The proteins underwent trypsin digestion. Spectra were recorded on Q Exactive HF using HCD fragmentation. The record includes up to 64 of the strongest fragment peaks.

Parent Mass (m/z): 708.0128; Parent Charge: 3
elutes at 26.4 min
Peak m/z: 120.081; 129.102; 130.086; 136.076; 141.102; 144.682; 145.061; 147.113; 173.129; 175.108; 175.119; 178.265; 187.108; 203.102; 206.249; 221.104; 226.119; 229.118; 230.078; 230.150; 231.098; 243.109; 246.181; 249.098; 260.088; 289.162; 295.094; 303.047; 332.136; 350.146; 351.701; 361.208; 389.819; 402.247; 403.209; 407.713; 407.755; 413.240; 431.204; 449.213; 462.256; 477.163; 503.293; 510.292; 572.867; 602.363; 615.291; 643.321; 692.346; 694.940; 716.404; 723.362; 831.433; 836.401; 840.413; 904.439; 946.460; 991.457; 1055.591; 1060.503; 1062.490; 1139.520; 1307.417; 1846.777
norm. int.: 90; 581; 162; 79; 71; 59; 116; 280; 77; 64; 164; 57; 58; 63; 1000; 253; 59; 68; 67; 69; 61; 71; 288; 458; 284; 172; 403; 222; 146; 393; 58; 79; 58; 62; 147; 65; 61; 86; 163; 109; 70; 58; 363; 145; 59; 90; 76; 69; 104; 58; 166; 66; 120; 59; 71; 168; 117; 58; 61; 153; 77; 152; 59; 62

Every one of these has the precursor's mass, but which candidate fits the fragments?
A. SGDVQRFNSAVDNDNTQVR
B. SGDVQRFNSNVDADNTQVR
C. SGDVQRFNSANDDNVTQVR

It is C, SGDVQRFNSANDDNVTQVR. Totals of matched b and y ions: 10 for A, 8 for B and 13 for C.

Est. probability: 90%
Matched peaks:
- 175.119: y1
- 402.247: y3
- 503.293: y4
- 602.363: y5
- 716.404: y6
- 831.433: y7
- 946.460: y8
- 1060.503: y9
- 145.061: b2
- 260.088: b3
- 643.321: b6
- 991.457: b9
- 1062.490: b10
- 120.081: immonium F